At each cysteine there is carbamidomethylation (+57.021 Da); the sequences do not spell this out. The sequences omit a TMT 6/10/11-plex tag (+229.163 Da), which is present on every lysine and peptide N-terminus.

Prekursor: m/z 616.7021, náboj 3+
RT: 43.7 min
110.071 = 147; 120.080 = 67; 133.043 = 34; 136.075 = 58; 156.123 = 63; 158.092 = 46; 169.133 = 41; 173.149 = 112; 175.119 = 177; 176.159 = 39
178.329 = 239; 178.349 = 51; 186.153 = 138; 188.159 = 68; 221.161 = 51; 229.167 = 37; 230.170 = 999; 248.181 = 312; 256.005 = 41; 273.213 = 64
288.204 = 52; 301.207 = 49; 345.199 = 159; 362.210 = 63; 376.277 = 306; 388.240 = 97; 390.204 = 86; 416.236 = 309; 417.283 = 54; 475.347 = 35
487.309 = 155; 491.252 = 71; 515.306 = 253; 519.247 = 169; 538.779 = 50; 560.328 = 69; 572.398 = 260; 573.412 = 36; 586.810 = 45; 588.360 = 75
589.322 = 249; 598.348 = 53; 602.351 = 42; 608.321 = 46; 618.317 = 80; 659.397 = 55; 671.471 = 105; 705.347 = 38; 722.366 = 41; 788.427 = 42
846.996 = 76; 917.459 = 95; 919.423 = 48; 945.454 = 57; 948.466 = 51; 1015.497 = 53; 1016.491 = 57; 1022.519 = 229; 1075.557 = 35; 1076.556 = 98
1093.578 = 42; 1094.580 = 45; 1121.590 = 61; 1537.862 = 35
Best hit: CEVSKDVPVK (confidence 99%)
Molecular formula: C73[13C]12H145N16[15N]3O23S
Mass error: +2.7 ppm
Backbone bonds with an ion: 8 of 9
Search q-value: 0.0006
From protein: Titin (TTN, Q8WZ42)
Residues: 12611-12620
Order not shown by the fragments: K5-D6
Matched peaks:
- y1+, 376.277
- y2+, 475.347
- y3+, 572.398
- y4+, 671.471
- b1+, 390.204
- b2+, 519.247
- b3+, 618.317
- b4+, 705.347
- b6++, 589.322
- a1+, 362.210
- a2+, 491.252
- internal-SKD, 560.328
- internal-VSKD, 659.397
- imm. C(cam), 133.043
- intact tag, 230.170

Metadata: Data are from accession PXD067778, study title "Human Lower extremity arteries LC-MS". Sample species: Homo sapiens. Sample conditions: material: lower extremity artery. The sample was digested using trypsin. The fragmentation method was HCD, and the measurements were made on TripleTOF 5600.